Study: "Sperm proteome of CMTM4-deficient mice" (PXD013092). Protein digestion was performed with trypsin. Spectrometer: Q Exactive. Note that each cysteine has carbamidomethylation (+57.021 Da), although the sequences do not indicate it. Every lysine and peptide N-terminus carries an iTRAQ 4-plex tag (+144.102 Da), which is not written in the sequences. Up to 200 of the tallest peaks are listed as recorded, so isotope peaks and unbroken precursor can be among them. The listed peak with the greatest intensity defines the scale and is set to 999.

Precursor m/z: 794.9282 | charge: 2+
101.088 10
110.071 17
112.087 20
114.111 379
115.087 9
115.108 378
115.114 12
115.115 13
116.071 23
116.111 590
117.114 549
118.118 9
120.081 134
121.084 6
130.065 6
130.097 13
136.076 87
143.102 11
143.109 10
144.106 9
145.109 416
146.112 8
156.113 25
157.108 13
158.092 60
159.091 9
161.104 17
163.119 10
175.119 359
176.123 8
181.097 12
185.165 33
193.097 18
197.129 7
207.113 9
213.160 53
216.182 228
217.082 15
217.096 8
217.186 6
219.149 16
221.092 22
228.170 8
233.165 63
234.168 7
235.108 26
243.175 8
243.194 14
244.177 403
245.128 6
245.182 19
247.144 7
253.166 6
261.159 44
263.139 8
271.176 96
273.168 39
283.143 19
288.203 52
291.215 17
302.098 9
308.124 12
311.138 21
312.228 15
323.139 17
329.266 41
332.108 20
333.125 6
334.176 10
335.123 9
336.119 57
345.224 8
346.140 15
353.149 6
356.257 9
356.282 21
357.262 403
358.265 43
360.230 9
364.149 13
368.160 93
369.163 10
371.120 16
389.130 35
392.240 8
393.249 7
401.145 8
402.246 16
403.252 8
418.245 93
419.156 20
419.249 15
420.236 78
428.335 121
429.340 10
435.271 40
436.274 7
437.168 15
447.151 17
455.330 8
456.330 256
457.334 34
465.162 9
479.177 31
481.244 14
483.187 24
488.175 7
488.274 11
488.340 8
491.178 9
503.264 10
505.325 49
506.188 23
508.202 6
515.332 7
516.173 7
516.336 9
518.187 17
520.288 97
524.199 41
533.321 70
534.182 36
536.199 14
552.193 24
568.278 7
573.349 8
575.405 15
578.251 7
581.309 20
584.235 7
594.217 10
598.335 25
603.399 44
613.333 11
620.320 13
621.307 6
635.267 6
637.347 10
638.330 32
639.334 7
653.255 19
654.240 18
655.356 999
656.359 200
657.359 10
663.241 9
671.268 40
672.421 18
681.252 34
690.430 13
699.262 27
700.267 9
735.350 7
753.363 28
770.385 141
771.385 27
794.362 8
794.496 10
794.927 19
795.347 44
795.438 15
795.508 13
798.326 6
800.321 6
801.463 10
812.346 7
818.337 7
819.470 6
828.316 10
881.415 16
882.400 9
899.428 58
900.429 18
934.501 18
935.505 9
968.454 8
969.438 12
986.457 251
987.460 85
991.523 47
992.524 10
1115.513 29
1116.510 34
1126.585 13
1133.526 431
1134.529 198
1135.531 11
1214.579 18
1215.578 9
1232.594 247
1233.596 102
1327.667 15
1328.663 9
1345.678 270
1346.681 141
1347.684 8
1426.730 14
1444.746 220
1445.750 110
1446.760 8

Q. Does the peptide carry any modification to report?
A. No, none.

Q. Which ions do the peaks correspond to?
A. 655.356: y5 | 116.111: reporter | 117.114: reporter | 1133.526: y9 | 145.109: intact tag | 357.262: b2 | 244.177: b1 | 114.111: reporter | 115.108: reporter | 175.119: y1 | 1345.678: y11 | 456.330: b3 | 986.457: y8 | 1232.594: y10 | 216.182: a1 | 656.359: y5 iso1 | 1134.529: y9 iso1 | 770.385: y6 | 1346.681: y11 iso1 | 120.081: Imm-F | 428.335: a3 | 1233.596: y10 iso1 | 271.176: y2-NH3 | 418.245: y3-NH3 | 368.160: internal GYF | 136.076: Imm-Y | 987.460: y8 iso1 | 233.165: internal FL-CO | 158.092: y1-NH3 | 899.428: y7 | 336.119: internal DGY | 213.160: internal LV | 288.203: y2 | 991.523: b8 | 261.159: internal FL | 603.399: b4 | 358.265: b2 iso1 | 329.266: a2 | 435.271: y3 | 389.130: internal SEDG | 1116.510: y9-H2O iso1 | 457.334: b3 iso1 | 185.165: internal LV-CO | 638.330: y5-NH3 | 479.177: internal FSED | 1115.513: y9-H2O | 753.363: y6-NH3 | 771.385: y6 iso1 | 235.108: internal FS | 598.335: y4 | 483.187: internal DGYF | 221.092: internal GY | 311.138: internal YF | 581.309: y4-NH3 | 332.108: internal SED | 112.087: Imm-R-NH3 | 283.143: internal YF-CO | 794.927: precursor^2 | 245.182: b1 iso1 | 193.097: internal GY-CO | 1214.579: y10-H2O | 900.429: y7 iso1 | 672.421: b5-H2O | 934.501: b7 | 881.415: y7-H2O | 219.149: internal VF-CO | 217.082: internal SE | 419.249: y3-NH3 iso1 | 346.140: internal FSE-H2O | 575.405: a4 | 1327.667: y11-H2O | 481.244: internal GYFL | 364.149: internal FSE | 115.115: reporter | 157.108: y1-H2O | 690.430: b5 | 969.438: y8-NH3 | 115.114: reporter | 1135.531: y9 iso2 | 657.359: y5 iso2 | 801.463: b6-H2O | 369.163: internal GYF iso1 | 334.176: internal VFS | 992.524: b8 iso1 | 429.340: a3 iso1 | 360.230: internal LVF | 935.505: b7 iso1 | 302.098: internal EDG | 882.400: y7-NH3 | 465.162: internal EDGY | 118.118: reporter iso1 | 1215.578: y10-H2O iso1 | 207.113: internal FS-CO | 1328.663: y11-H2O iso1 | 968.454: y8-H2O | 176.123: y1 iso1 | 146.112: intact tag iso1 | 217.096: internal FS-H2O | 1347.684: y11 iso2 | 247.144: internal VF | 639.334: y5-NH3 iso1 | 234.168: internal FL-CO iso1 | 436.274: y3 iso1 | 121.084: Imm-F iso1 | 819.470: b6 | 217.186: a1 iso1

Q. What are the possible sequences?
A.
#1 VLVFSEDGYFLR, probability 99%

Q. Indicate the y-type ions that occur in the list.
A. y1, y2, y3, y4, y5, y6, y7, y8, y9, y10 and y11.